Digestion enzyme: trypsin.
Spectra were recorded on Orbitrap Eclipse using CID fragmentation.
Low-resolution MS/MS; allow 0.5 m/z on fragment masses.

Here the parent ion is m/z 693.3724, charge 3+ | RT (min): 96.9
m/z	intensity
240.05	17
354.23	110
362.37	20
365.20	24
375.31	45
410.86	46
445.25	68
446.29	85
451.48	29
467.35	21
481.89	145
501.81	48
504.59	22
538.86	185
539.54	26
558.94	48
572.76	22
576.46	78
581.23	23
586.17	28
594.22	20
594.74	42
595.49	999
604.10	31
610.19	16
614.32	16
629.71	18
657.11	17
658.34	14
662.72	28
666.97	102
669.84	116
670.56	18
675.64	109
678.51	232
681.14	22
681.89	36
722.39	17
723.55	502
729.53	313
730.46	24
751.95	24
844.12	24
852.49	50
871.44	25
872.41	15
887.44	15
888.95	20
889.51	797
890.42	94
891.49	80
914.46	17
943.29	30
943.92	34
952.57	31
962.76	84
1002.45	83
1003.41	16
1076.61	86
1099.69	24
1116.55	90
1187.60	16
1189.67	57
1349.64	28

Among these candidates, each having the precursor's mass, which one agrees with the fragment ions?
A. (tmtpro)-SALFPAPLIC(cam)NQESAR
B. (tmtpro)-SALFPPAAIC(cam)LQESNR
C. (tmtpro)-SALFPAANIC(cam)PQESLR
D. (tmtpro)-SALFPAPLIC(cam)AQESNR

Select C ((tmtpro)-SALFPAANIC(cam)PQESLR). b and y ions matched in the spectrum: 9 for A, 7 for B, 23 for C and 9 for D.

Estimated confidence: 0.99
Annotation: 595.49 b9^2, 889.51 y7, 723.55 b4, 729.53 y6, 678.51 y12^2, 538.86 b8^2, 481.89 b7^2, 675.64 b10^2, 890.42 y7 M+1, 1116.55 y9, 1076.61 b8, 446.29 b6^2 or b2-NH3, 962.76 b7, 1002.45 y8, 576.46 b3, 1189.67 b9, 852.49 b13^2, 501.81 y8^2, 558.94 y9^2, 375.31 y3, 952.57 b15^2, 1349.64 b10, 871.44 y7-H2O, 730.46 y6 M+1, 365.20 y6^2, 751.95 y13^2, 594.22 y10^2, 1003.41 y8 M+1, 1187.60 y10, 872.41 y7-H2O M+1